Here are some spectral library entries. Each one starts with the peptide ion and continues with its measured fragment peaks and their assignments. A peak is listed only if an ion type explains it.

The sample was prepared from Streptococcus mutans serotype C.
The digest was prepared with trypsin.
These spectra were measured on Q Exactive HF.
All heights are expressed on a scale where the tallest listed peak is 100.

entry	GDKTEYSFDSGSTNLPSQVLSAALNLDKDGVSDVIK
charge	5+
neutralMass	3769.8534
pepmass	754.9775
M/Z RA Ion
260.197 16 y2
295.140 25 internal PSQ-H2O
313.150 34 internal PSQ
328.186 54 internal DVI
341.218 15 internal QVL
350.132 15 internal SFD
412.217 31 internal NLPS
531.241 15 b5
651.846 12 y12^2
694.303 27 b6
708.389 16 y13^2
717.401 14 y7
743.907 24 y14^2
763.323 13 b7-H2O
779.424 36 y15^2
781.332 27 b7
792.844 14 b15-H2O^2
822.944 90 y16^2
823.447 100 y16^2 M+1
832.442 28 y8
879.474 67 y17^2
929.023 11 y18^2
960.528 11 y9
1036.556 12 y20^2
1075.557 14 y10
1076.562 27 y21-NH3^2
1085.085 42 y21^2
1085.590 68 y21^2 M+1
1188.639 14 y11
1302.685 30 y12
1602.689 10 b15
//
Reliability: 99%